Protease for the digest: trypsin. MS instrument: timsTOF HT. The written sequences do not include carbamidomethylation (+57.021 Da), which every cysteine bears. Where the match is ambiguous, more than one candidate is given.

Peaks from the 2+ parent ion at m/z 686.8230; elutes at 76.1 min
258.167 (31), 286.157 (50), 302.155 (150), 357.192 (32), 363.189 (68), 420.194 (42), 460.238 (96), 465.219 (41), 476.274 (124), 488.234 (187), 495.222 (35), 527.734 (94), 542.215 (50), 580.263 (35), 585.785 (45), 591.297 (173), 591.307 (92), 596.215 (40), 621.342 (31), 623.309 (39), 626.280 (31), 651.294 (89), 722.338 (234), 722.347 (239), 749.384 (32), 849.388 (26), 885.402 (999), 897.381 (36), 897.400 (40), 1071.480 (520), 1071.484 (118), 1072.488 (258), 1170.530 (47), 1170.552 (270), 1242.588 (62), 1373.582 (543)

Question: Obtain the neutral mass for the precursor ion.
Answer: By the relation M = (m/z − 1.00728) × 2, M is 1371.631 Da.

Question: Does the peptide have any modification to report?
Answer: No, there is none to report.

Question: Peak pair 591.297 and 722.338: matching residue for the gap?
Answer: Gap 131.041: methionine (M), residue mass 131.040.

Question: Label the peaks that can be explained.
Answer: int. VW (286.16), b3 (302.16), int. AVW (357.19), y3 (363.19), a4 (460.24), y4 (476.27), b4 (488.23), y8-NH3²⁺ (527.73), int. VWYM (580.26), y9²⁺ (585.79), y5 (591.30), int. WYMD (596.22), b5 (651.29), y6 (722.34), y7 (885.40), b7 (897.38), y8 (1071.48), y8 iso1 (1072.49), y9 (1170.55)

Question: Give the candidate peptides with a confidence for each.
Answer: MAVWYMDIDTK, near certain

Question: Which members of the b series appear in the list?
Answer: b3, b4, b5 and b7.

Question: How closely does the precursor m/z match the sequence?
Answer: The deviation from the calculated m/z of 686.8174 is +8.1 ppm.